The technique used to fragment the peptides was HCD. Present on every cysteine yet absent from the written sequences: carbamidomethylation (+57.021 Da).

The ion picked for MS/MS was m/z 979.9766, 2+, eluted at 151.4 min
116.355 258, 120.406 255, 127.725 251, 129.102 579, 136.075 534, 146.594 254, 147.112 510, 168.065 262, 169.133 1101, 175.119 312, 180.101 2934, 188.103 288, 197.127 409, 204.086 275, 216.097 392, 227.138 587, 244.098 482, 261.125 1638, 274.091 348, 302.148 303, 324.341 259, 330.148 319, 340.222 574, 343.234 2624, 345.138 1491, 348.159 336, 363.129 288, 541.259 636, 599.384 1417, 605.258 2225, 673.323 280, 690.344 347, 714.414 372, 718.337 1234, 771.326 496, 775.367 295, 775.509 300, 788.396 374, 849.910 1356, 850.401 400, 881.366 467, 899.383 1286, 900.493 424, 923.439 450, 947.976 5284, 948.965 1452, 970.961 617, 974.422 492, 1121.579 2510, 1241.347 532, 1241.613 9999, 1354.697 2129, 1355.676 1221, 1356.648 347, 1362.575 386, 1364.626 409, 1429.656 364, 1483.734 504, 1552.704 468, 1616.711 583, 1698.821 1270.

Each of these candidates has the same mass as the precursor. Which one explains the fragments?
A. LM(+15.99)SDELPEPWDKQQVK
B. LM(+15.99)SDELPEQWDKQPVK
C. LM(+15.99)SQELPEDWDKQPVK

C, which is LM(+15.99)SQELPEDWDKQPVK.

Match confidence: 99%
Peak identities:
m/z 129.102: y1-H2O+
m/z 147.112: y1+
m/z 188.103: internal SQ-CO
m/z 197.127: b2-CH4SO+
m/z 216.097: internal SQ
m/z 261.125: b2+
m/z 330.148: b3-H2O+
m/z 343.234: y3+
m/z 345.138: internal SQE
m/z 348.159: b3+
m/z 541.259: b5-CH4SO+
m/z 599.384: y5+
m/z 605.258: b5+
m/z 690.344: a6+
m/z 714.414: y6+
m/z 718.337: b6+
m/z 771.326: internal PEDWDK
m/z 849.910: y14++
m/z 900.493: y7+
m/z 923.439: y15++
m/z 947.976: parent-CH4SO++
m/z 970.961: parent-H2O++
m/z 1241.613: y10+
m/z 1354.697: y11+
m/z 1483.734: y12+
m/z 1616.711: b13+
m/z 1698.821: y14+